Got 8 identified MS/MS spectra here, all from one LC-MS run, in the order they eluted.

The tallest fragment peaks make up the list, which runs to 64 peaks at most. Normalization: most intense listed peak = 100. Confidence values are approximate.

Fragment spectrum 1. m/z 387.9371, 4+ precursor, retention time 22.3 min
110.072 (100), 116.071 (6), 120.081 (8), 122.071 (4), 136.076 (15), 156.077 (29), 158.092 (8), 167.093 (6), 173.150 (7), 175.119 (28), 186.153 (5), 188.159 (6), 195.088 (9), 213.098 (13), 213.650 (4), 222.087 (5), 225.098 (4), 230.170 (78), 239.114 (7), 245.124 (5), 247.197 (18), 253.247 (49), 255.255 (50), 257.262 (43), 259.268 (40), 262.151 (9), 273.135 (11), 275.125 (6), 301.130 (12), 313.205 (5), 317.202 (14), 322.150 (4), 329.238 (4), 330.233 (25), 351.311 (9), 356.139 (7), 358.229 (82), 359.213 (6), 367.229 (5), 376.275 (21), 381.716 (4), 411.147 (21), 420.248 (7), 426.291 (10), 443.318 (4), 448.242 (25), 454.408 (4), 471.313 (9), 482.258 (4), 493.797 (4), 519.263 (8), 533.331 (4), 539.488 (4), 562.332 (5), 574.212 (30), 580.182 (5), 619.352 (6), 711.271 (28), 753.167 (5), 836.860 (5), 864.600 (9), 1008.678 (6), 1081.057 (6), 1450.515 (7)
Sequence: [+229.1629]-QIETHHYC[+45.9877]SR
Confidence in the match: 90%
Fragment annotation: 175.119 -> y1 | 262.151 -> y2 | 411.147 -> y3 | 574.212 -> y4 | 711.271 -> y5 | 356.139 -> y5^2 | 358.229 -> b1 | 471.313 -> b2 | 158.092 -> y1-17 | 245.124 -> y2-17 | 330.233 -> a1 | 443.318 -> a2 | 110.072 -> immonium H | 136.076 -> immonium Y | 230.170 -> intact tag

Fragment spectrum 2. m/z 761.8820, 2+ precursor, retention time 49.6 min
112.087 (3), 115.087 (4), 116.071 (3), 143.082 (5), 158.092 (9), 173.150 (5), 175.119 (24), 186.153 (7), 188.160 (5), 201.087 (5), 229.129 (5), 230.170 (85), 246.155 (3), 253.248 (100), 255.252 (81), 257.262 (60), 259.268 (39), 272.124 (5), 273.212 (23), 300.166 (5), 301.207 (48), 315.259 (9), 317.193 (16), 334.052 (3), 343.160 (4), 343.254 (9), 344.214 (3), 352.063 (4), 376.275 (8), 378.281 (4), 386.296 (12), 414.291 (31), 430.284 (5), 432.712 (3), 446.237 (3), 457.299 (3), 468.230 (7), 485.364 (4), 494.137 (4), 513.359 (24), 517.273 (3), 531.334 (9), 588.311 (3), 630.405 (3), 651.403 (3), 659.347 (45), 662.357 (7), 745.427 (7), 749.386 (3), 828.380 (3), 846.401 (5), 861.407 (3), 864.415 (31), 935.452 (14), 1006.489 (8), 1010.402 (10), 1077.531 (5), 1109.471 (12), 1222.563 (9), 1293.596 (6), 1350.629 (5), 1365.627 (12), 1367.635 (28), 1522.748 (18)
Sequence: [+229.1629]-AIVC[+45.9877]SDAAAEAAR
Confidence in the match: 90%
Fragment annotation: 175.119 -> y1 | 246.155 -> y2 | 317.193 -> y3 | 446.237 -> y4 | 517.273 -> y5 | 588.311 -> y6 | 659.347 -> y7 | 861.407 -> y9 | 1010.402 -> y10 | 1109.471 -> y11 | 1222.563 -> y12 | 301.207 -> b1 | 414.291 -> b2 | 513.359 -> b3 | 662.357 -> b4 | 749.386 -> b5 | 864.415 -> b6 | 935.452 -> b7 | 1006.489 -> b8 | 1077.531 -> b9 | 158.092 -> y1-17 | 229.129 -> y2-17 | 300.166 -> y3-17 | 846.401 -> b6-18 | 273.212 -> a1 | 386.296 -> a2 | 485.364 -> a3 | 1522.748 -> precursor | 272.124 -> int(AAE) | 334.052 -> int(C[+45.9877]SD-18) | 343.160 -> int(AAAE) | 352.063 -> int(C[+45.9877]SD) | 112.087 -> immonium R-17 | 230.170 -> intact tag

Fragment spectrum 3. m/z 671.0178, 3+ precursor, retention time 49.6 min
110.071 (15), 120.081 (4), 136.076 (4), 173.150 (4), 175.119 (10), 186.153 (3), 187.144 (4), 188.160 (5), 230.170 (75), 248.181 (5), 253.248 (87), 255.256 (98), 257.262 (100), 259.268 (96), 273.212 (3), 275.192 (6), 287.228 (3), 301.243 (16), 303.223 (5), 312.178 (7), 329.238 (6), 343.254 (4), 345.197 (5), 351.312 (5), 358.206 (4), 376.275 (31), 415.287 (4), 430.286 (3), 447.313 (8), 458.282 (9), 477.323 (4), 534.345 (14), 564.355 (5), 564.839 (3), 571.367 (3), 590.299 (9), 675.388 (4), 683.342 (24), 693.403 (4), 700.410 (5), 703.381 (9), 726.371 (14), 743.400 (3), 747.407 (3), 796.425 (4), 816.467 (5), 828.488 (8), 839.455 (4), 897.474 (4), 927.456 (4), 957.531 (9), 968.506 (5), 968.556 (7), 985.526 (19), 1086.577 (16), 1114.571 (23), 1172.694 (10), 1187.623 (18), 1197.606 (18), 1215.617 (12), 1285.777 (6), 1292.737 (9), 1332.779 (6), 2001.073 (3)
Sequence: [+229.1629]-GRENGLEETIC[+45.9877]SAK[+229.1629]
Confidence in the match: 90%
Fragment annotation: 376.275 -> y1 | 447.313 -> y2 | 534.345 -> y3 | 683.342 -> y4 | 796.425 -> y5 | 897.474 -> y6 | 743.400 -> b5 | 985.526 -> b7 | 1114.571 -> b8 | 1215.617 -> b9 | 430.286 -> y2-17 | 726.371 -> b5-17 | 839.455 -> b6-17 | 968.506 -> b7-17 | 1197.606 -> b9-18 | 957.531 -> a7 | 1086.577 -> a8 | 1187.623 -> a9 | 230.170 -> intact tag

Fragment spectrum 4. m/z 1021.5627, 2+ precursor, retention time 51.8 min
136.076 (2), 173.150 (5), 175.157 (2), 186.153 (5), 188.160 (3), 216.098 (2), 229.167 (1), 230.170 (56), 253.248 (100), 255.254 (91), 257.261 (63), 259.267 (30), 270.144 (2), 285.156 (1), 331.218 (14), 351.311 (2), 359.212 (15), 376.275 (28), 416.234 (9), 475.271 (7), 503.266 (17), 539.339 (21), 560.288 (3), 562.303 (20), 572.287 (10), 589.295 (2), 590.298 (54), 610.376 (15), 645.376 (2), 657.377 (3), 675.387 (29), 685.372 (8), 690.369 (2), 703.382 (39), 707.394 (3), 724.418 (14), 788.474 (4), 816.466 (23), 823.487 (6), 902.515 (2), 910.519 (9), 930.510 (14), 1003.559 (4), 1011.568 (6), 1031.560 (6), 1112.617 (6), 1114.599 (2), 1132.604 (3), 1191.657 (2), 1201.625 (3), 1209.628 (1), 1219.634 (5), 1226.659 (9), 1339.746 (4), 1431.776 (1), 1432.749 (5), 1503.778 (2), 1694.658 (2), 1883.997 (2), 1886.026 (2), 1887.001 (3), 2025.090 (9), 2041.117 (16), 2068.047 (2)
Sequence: [TMT6plex]-EGSSIINTTSVNAYK[TMT6plex]
Confidence in the match: 99%
PTMs: a TMT 6/10/11-plex tag on the N-terminus and a TMT 6/10/11-plex tag on K15; Calculated mass: 2041.1097 Da; Mass error: +0.5 ppm; Share of listed intensity explained: 57%; Bond coverage: 14 of 14; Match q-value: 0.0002
Fragment annotation: 376.275 -> y1 | 539.339 -> y2 | 610.376 -> y3 | 724.418 -> y4 | 823.487 -> y5 | 910.519 -> y6 | 1011.568 -> y7 | 1112.617 -> y8 | 1226.659 -> y9 | 1339.746 -> y10 | 359.212 -> b1 | 416.234 -> b2 | 503.266 -> b3 | 590.298 -> b4 | 703.382 -> b5 | 816.466 -> b6 | 930.510 -> b7 | 1031.560 -> b8 | 1132.604 -> b9 | 1219.634 -> b10 | 1432.749 -> b12 | 1503.778 -> b13 | 707.394 -> y4-17 | 1209.628 -> y9-17 | 572.287 -> b4-18 | 685.372 -> b5-18 | 1114.599 -> b9-18 | 1201.625 -> b10-18 | 331.218 -> a1 | 475.271 -> a3 | 562.303 -> a4 | 675.387 -> a5 | 788.474 -> a6 | 902.515 -> a7 | 1003.559 -> a8 | 216.098 -> int(NT) | 285.156 -> int(VNA) | 136.076 -> immonium Y | 230.170 -> intact tag

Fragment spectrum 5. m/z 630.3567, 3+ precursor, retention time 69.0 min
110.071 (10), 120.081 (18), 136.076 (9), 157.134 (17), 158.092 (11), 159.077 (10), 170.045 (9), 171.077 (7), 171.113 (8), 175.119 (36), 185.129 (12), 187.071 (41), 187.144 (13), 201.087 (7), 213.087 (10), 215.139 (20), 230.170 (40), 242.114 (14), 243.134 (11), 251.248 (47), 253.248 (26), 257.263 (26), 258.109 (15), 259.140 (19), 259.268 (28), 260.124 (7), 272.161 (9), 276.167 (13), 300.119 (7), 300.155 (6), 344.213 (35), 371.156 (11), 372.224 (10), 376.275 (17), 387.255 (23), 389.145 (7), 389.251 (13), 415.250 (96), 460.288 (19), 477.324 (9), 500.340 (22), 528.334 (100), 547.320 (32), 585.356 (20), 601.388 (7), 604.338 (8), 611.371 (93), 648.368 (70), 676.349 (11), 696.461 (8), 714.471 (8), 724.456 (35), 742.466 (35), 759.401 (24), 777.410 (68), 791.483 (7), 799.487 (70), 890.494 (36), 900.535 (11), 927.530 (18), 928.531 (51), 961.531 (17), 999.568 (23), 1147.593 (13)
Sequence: [TMT6plex]-NAITIGEALETSALTR
Confidence in the match: 99%
PTMs: a TMT 6/10/11-plex tag on the N-terminus; Calculated mass: 1888.0468 Da; Mass error: +0.8 ppm; Share of listed intensity explained: 79%; Bond coverage: 14 of 15; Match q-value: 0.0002
Fragment annotation: 175.119 -> y1 | 276.167 -> y2 | 389.251 -> y3 | 460.288 -> y4 | 547.320 -> y5 | 648.368 -> y6 | 777.410 -> y7 | 890.494 -> y8 | 961.531 -> y9 | 1147.593 -> y11 | 344.213 -> b1 | 415.250 -> b2 | 528.334 -> b3 | 742.466 -> b5 | 799.487 -> b6 | 928.531 -> b7 | 999.568 -> b8 | 158.092 -> y1-17 | 259.140 -> y2-17 | 372.224 -> y3-17 | 759.401 -> y7-18 | 611.371 -> b4-18 | 724.456 -> b5-18 | 387.255 -> a2 | 500.340 -> a3 | 714.471 -> a5 | 900.535 -> a7 | 157.134 -> int(AI-28) | 159.077 -> int(SA) | 171.113 -> int(IG) | 185.129 -> int(AI) | 187.071 -> int(GE) | 187.144 -> int(IT-28) | 201.087 -> int(EA) | 215.139 -> int(IT) | 242.114 -> int(TSA-18) | 243.134 -> int(LE) | 258.109 -> int(GEA) | 260.124 -> int(TSA) | 272.161 -> int(TIG) | 300.155 -> int(IGE) | 230.170 -> intact tag

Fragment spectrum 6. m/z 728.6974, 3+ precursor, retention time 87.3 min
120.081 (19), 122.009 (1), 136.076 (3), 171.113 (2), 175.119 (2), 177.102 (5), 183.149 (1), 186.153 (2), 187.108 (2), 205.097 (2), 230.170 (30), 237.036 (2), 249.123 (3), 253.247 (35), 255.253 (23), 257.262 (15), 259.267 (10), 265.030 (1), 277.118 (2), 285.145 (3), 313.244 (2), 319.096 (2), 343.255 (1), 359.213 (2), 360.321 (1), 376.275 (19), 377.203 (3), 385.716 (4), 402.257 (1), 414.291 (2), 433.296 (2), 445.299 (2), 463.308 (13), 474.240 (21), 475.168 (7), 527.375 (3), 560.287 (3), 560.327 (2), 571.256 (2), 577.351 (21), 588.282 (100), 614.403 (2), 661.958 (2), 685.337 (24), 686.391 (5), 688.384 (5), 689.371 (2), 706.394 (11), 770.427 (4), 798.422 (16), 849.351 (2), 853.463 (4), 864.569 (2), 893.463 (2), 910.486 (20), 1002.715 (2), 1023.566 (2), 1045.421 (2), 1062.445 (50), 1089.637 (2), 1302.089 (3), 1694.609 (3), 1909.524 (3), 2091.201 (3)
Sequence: [+229.1629]-EDNPLC[+45.9877]DVLGFENSK[+229.1629]
Confidence in the match: 90%
Fragment annotation: 376.275 -> y1 | 463.308 -> y2 | 577.351 -> y3 | 706.394 -> y4 | 853.463 -> y5 | 910.486 -> y6 | 1023.566 -> y7 | 359.213 -> b1 | 474.240 -> b2 | 588.282 -> b3 | 685.337 -> b4 | 798.422 -> b5 | 1062.445 -> b7 | 445.299 -> y2-18 | 560.327 -> y3-17 | 688.384 -> y4-18 | 689.371 -> y4-17 | 893.463 -> y6-17 | 571.256 -> b3-17 | 1045.421 -> b7-17 | 560.287 -> a3 | 770.427 -> a5 | 171.113 -> int(LG) | 177.102 -> int(GF-28) | 205.097 -> int(GF) | 237.036 -> int(C[+45.9877]D-28) | 249.123 -> int(FE-28) | 265.030 -> int(C[+45.9877]D) | 277.118 -> int(FE) | 475.168 -> int(PLC[+45.9877]D) | 120.081 -> immonium F | 230.170 -> intact tag

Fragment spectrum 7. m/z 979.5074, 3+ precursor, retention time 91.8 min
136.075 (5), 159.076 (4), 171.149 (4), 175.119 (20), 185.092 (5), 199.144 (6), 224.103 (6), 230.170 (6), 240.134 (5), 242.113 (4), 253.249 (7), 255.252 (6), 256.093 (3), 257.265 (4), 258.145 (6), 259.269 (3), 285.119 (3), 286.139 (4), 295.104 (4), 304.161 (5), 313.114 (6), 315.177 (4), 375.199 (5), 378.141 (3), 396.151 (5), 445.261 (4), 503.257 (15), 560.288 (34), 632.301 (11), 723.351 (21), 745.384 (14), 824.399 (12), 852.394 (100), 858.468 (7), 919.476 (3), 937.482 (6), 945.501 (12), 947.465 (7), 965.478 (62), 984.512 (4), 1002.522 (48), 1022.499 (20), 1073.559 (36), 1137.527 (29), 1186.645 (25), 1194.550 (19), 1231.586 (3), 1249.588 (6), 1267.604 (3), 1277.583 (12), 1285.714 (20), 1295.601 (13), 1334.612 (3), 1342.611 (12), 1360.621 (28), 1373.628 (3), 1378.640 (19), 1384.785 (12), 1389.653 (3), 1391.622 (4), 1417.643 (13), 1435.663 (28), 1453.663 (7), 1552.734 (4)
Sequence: [TMT6plex]-SQDYEIGDGTTGVVVLAGSLLEQAER
Confidence in the match: 99%
PTMs: a TMT 6/10/11-plex tag on the N-terminus; Calculated mass: 2935.4978 Da; Mass error: +0.9 ppm; Share of listed intensity explained: 83%; Bond coverage: 23 of 25; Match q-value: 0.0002
Fragment annotation: 175.119 -> y1 | 304.161 -> y2 | 375.199 -> y3 | 503.257 -> y4 | 632.301 -> y5 | 745.384 -> y6 | 858.468 -> y7 | 945.501 -> y8 | 1002.522 -> y9 | 1073.559 -> y10 | 1186.645 -> y11 | 1285.714 -> y12 | 1384.785 -> y13 | 445.261 -> b2 | 560.288 -> b3 | 723.351 -> b4 | 852.394 -> b5 | 965.478 -> b6 | 1022.499 -> b7 | 1137.527 -> b8 | 1194.550 -> b9 | 1295.601 -> b10 | 1453.663 -> b12 | 1552.734 -> b13 | 984.512 -> y9-18 | 947.465 -> b6-18 | 1277.583 -> b10-18 | 1378.640 -> b11-18 | 1435.663 -> b12-18 | 824.399 -> a5 | 937.482 -> a6 | 1267.604 -> a10 | 159.076 -> int(GT) | 171.149 -> int(VV-28) | 199.144 -> int(VV) | 240.134 -> int(TGV-18) | 258.145 -> int(TGV) | 286.139 -> int(IGD) | 136.075 -> immonium Y | 230.170 -> intact tag

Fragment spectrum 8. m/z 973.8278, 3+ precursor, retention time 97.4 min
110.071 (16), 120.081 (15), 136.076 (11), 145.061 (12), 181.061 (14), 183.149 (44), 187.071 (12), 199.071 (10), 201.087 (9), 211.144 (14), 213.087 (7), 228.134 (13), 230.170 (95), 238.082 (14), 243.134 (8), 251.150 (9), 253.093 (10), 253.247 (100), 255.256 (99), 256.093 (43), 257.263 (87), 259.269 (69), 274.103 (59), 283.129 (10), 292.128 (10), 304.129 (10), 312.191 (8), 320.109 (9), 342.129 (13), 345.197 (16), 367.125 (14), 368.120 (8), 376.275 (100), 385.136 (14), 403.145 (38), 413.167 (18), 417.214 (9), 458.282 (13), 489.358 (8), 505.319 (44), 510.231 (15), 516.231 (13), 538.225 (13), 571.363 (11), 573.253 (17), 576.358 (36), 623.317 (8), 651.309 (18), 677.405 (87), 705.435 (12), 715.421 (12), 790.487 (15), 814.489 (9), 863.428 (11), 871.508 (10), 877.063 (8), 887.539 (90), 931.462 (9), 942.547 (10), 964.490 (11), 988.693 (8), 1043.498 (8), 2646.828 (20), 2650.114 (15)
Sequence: [+42.0106]-SSGELGC[+45.9877]IYASLILHDDGIPITAEK[+229.1629]
Confidence in the match: 90%
Fragment annotation: 376.275 -> y1 | 505.319 -> y2 | 576.358 -> y3 | 677.405 -> y4 | 790.487 -> y5 | 887.539 -> y6 | 274.103 -> b3 | 403.145 -> b4 | 516.231 -> b5 | 573.253 -> b6 | 199.071 -> b2-18 | 256.093 -> b3-18 | 385.136 -> b4-18 | 312.191 -> int(PIT) | 320.109 -> int(LGC[+45.9877]) | 368.120 -> int(HDD) | 110.071 -> immonium H | 136.076 -> immonium Y | 230.170 -> intact tag

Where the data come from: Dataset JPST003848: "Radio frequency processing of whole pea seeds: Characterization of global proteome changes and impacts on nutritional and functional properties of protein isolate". Sampled organism(s): Lathyrus oleraceus subsp. oleraceus. Recorded for this sample: material: seed protein isolate. The protein sample was treated with trypsin for digestion. The instrument was Q Exactive.